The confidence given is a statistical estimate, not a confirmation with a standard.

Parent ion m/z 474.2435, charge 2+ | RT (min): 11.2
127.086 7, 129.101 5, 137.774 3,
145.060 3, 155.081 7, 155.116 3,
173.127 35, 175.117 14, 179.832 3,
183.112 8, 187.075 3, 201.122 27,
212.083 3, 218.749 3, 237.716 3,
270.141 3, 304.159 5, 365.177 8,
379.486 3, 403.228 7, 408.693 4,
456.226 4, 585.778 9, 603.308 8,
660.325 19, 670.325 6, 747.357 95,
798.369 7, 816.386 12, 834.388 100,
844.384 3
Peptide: ISSGEAVER
Match probability: 0.99
Alternative assignments: none
Precursor error: +0.5 ppm
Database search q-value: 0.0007
Neutral mass: 946.472 Da
Order not fixed by the main ion series: E5-A6
Annotation:
175.117	y1
304.159	y2
403.228	y3
603.308	y5
660.325	y6
747.357	y7
834.388	y8
201.122	b2
365.177	y7-H2O++
816.386	y8-H2O
408.693	y8-H2O++
183.112	b2-H2O
270.141	b3-H2O
173.127	a2
145.060	int(SG)

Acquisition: Peptides were generated by digestion with trypsin. The spectra come from Orbitrap Exploris 480, and fragmentation was by HCD.